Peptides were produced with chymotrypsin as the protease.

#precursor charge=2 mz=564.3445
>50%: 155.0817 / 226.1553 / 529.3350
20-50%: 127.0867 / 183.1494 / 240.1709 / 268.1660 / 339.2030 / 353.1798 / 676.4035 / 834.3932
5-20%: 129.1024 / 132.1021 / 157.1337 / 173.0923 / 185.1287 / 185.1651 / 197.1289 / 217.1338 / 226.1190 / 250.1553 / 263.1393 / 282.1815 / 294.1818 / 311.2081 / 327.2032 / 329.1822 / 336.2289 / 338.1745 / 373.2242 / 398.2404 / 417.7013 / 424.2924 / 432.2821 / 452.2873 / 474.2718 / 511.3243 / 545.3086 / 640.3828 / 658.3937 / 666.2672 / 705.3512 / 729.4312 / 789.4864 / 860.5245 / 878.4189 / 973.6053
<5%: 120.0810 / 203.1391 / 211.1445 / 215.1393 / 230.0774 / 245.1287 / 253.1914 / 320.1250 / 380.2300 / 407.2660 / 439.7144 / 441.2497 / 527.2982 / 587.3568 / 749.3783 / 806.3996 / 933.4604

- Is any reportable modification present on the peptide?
  None to report.

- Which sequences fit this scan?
  GPIALFPKTAL
ID confidence: firm

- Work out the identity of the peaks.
  120.0810	immonium F
127.0867	a2
132.1021	y1
155.0817	b2
173.0923	TA internal
183.1494	PI-CO internal
185.1287	y2-H2O
203.1391	y2
211.1445	PI internal
217.1338	FP-CO internal
226.1553	PK internal
240.1709	a3
245.1287	FP internal
250.1553	b3-H2O
268.1660	b3
282.1815	PIA internal
311.2081	a4
327.2032	PKT internal
339.2030	b4
373.2242	FPK internal
398.2404	PKTA internal
424.2924	a5
432.2821	y4
452.2873	b5
474.2718	FPKT internal
511.3243	y5-H2O
529.3350	y5
658.3937	y6-H2O
676.4035	y6
789.4864	y7
860.5245	y8
973.6053	y9

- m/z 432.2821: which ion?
  m/z: 432.2821 | Ion: y4 | Description: the last 4 residues (KTAL), charge 1+

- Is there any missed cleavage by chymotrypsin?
  1, on the C-terminal side of L5.